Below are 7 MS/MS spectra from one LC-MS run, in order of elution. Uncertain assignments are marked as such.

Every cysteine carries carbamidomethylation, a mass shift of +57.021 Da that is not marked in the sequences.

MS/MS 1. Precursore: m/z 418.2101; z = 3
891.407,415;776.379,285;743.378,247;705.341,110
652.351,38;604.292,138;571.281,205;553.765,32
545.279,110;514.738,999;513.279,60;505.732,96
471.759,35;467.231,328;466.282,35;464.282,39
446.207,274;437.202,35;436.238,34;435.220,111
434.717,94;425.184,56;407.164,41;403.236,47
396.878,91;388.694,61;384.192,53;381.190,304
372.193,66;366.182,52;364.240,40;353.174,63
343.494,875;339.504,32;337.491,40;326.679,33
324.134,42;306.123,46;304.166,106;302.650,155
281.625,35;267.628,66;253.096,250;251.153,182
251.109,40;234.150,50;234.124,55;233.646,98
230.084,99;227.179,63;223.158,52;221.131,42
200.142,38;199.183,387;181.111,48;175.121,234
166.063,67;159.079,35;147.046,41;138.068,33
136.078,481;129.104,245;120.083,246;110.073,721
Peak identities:
y(1) 175.12
y(2) 304.17
y(3) 403.24
y(6) 743.38
y(6)++ 372.19
y(7)++ 436.24
y(8)++ 471.76
y(9)++ 545.28
y(9)-CH4SO++ 513.28
parent-CH4SO+++ 396.88
Imm-Y 136.08
Proposed peptide: YM(+15.99)AKPNEVER
Estimated probability: 0.90
Calculated mass: 1251.5918 Da | Precursor mass error: +13.3 ppm | Bonds covered: 7 of 9 | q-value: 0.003 | Protein match: Large ribosomal subunit protein uL13 (rplM, A0AAW9JRP5) | Stretches of unproven order: P5-E7

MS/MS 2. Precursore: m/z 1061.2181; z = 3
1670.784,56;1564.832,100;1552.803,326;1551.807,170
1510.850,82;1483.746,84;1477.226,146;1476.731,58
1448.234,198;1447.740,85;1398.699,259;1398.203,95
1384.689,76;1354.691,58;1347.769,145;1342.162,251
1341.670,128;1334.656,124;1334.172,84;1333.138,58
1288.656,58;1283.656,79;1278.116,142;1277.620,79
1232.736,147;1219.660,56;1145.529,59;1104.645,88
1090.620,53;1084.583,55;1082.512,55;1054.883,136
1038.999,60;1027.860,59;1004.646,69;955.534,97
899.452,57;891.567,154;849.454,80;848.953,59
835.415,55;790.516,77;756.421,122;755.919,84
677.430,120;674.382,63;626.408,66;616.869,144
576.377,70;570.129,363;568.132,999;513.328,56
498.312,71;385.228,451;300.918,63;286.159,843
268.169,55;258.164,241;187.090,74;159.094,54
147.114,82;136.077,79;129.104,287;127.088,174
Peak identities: no ion series assigned
Proposed peptide: no peptide assigned

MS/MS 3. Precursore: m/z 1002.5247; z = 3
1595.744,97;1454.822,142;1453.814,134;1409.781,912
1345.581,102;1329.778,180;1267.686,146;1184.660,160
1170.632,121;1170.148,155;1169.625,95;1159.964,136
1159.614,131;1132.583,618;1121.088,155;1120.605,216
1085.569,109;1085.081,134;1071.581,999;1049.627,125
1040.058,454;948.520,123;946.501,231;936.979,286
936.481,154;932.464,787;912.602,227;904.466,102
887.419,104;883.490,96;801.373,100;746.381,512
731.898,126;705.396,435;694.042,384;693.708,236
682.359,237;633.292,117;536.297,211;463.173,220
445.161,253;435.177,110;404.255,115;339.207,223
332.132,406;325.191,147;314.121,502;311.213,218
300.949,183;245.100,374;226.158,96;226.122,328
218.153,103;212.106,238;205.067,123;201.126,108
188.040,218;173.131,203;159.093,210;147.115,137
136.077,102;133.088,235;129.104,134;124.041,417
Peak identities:
y(1) 147.12
y(2) 218.15
y(4) 404.26
y(10) 1071.58
y(10)++ 536.30
y(11) 1184.66
y(14) 1409.78
y(14)++ 705.40
y(18)++ 936.48
b(2) 201.13
b(8) 946.50
b(9) 1132.58
y(1)-H2O 129.10
a(2) 173.13
int PGA 226.12
int SM(+15.99)P-H2O 314.12
int SM(+15.99)P 332.13
int PGAL 339.21
int PMSM(+15.99) 463.17
int PKDEY 633.29
int PKDEYI 746.38
Imm-Y 136.08
Imm-W 159.09
y(18)++ iso1 936.98
Proposed peptide: SLPKDEYIWPMSM(+15.99)PGALPEEAQISVAK picked at isotope +2
Estimated probability: 0.50
Next best: SLPKDEYIWPM(+15.99)SMPGALPEEAQISVAK picked at isotope +2, probability 0.40
Protein match: Glutathione biosynthesis bifunctional protein GshAB (gshAB, A0AAW9KDN7)

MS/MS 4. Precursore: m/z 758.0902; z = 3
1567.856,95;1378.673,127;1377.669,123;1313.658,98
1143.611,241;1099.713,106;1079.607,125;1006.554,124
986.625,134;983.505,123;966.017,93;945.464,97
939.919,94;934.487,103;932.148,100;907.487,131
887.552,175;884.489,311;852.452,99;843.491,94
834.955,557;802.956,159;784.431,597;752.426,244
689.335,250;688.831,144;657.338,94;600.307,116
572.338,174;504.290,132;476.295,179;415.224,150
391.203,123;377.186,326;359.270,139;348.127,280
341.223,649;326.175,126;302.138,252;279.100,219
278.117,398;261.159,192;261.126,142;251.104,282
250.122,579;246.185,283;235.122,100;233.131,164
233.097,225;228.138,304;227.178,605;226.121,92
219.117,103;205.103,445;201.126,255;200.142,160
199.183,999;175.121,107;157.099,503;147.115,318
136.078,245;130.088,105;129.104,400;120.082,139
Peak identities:
y(1) 147.12
y(2) 246.19
y(3) 359.27
y(8) 907.49
y(9) 1006.55
y(10) 1143.61
y(14) 1567.86
y(14)++ 784.43
y(15)++ 834.96
y(16)++ 884.49
y(17)++ 966.02
b(2) 227.18
b(3) 341.22
b(4) 504.29
y(1)-H2O 129.10
y(1)-NH3 130.09
y(8)-CH4SO 843.49
y(14)-CH4SO++ 752.43
y(15)-CH4SO++ 802.96
a(2) 199.18
a(4) 476.30
int PDI 326.18
int NYV 377.19
int LNY 391.20
Imm-Y 136.08
Proposed peptide: LLNYVTPDIVHVMM(+15.99)NGVIVK picked at isotope +1
Estimated probability: 0.60
Next best: LLNYVTPDIVHVM(+15.99)MNGVIVK picked at isotope +1, probability 0.35
Protein match: Fe-S cluster assembly ATPase SufC (sufC, A0AAW9K147)

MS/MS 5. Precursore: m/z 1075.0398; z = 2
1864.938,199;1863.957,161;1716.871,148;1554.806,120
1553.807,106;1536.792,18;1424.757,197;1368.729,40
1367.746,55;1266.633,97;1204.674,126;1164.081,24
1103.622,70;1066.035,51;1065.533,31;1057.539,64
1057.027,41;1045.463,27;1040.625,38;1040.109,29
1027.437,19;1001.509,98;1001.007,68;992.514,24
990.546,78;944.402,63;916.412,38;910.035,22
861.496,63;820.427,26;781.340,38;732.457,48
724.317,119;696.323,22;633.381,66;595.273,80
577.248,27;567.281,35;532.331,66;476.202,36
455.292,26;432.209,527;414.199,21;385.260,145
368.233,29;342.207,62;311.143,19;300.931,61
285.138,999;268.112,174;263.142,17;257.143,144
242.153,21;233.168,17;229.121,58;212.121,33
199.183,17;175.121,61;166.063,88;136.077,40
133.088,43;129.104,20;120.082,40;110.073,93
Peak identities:
y(1) 175.12
y(3) 385.26
y(4) 532.33
y(5) 633.38
y(6) 732.46
y(7) 861.50
y(8) 990.55
y(9) 1103.62
y(10) 1204.67
y(11) 1367.75
y(12) 1424.76
y(13) 1553.81
y(14) 1716.87
y(15) 1863.96
y(16)++ 1001.01
b(2) 285.14
b(3) 432.21
b(4) 595.27
b(5) 724.32
b(6) 781.34
b(7) 944.40
b(8) 1045.46
y(3)-NH3 368.23
y(13)-NH3 1536.79
b(3)-H2O 414.20
b(8)-H2O 1027.44
a(2) 257.14
a(4) 567.28
a(5) 696.32
a(7) 916.41
parent-H2O++ 1065.53
parent-NH3++ 1066.04
int EV 229.12
int FY 311.14
int HFYE 577.25
Imm-H 110.07
Imm-F 120.08
Imm-Y 136.08
y(16)++ iso1 1001.51
y(13) iso1 1554.81
Proposed peptide: FHFYEGYTLEEVTFPIR picked at isotope +1
Estimated probability: 0.99
Calculated mass: 2147.0364 Da | Bonds covered: 15 of 16 | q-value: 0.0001 | Protein match: Purine nucleoside phosphorylase (RAK27_17435, A0AAW9K6X1) | Stretches of unproven order: P15-I16

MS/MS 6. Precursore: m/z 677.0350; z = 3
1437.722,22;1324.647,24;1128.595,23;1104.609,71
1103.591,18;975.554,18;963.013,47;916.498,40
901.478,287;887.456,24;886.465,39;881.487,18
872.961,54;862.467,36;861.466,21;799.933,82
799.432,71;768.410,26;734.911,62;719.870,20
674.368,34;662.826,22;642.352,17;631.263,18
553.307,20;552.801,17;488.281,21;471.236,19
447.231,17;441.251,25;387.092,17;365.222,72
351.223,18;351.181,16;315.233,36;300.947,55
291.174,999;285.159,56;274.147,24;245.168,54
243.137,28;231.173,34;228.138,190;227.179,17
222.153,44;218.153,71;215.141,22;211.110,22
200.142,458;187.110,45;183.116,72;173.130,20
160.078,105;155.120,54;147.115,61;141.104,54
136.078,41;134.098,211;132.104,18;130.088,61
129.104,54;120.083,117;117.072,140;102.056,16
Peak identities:
y(1) 147.12
y(2) 218.15
y(3) 365.22
y(3)++ 183.12
y(8) 916.50
y(10) 1128.60
y(13)++ 734.91
y(14)++ 799.43
y(15)++ 872.96
y(16)++ 901.48
b(2) 228.14
b(3) 285.16
b(6) 674.37
y(1)-H2O 129.10
y(1)-NH3 130.09
b(2)-NH3 211.11
a(2) 200.14
int LGFE 447.23
Imm-E 102.06
Imm-F 120.08
Imm-Y 136.08
y(14)++ iso1 799.93
Proposed peptide: NLGFEIARPN(+0.98)GAFYIFAK
Estimated probability: 0.95
Calculated mass: 2028.0469 Da | Precursor mass error: +17.9 ppm | Bonds covered: 10 of 17 | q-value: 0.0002 | Stretches of unproven order: N1-L2, A7-R8, P9-N10, G11-I15

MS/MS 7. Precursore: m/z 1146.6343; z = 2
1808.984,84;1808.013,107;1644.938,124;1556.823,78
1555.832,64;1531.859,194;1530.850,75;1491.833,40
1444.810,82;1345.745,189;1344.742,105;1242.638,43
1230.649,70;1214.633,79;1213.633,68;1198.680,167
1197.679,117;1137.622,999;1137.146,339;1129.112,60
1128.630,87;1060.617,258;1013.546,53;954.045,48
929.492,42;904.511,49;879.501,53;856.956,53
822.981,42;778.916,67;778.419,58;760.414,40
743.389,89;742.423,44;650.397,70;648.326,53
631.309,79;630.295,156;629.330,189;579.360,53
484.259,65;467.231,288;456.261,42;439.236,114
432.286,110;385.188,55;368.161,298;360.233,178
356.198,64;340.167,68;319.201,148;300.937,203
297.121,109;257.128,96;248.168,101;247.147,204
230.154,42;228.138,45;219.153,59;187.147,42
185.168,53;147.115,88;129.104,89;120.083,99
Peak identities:
y(1) 147.12
y(2) 248.17
y(3) 319.20
y(4) 432.29
y(5) 579.36
y(6) 650.40
y(10) 1060.62
y(11) 1197.68
y(12) 1344.74
y(14) 1530.85
b(3) 257.13
b(5) 385.19
b(6) 484.26
b(8) 760.41
b(12) 1230.65
y(1)-H2O 129.10
y(2)-H2O 230.15
b(4)-NH3 297.12
b(5)-NH3 368.16
b(6)-NH3 467.23
b(7)-NH3 630.30
b(8)-NH3 743.39
b(10)-NH3 929.49
b(20)-NH3++ 1013.55
a(6) 456.26
int GAV 228.14
Imm-F 120.08
y(11) iso1 1198.68
y(12) iso1 1345.75
y(14) iso1 1531.86
Proposed peptide: QGAGAVYLSVFHPDVVAFLATK picked at isotope +2
Estimated probability: 0.99
Calculated mass: 2289.2158 Da | Bonds covered: 13 of 21 | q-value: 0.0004 | Protein match: Ribonucleoside-diphosphate reductase (nrdE, A0AAW9JVT6) | Stretches of unproven order: Q1-A3, G4-A5, Y7-L8, S9-V10, P13-V16

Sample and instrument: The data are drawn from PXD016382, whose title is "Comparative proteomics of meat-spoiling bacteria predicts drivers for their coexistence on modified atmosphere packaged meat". The sample: material: bacterial cells; medium: meat simulation medium; time: exponential growth phase. Protein cleavage by trypsin. The peptide ions were fragmented by HCD; the mass spectrometer was Q Exactive HF-X.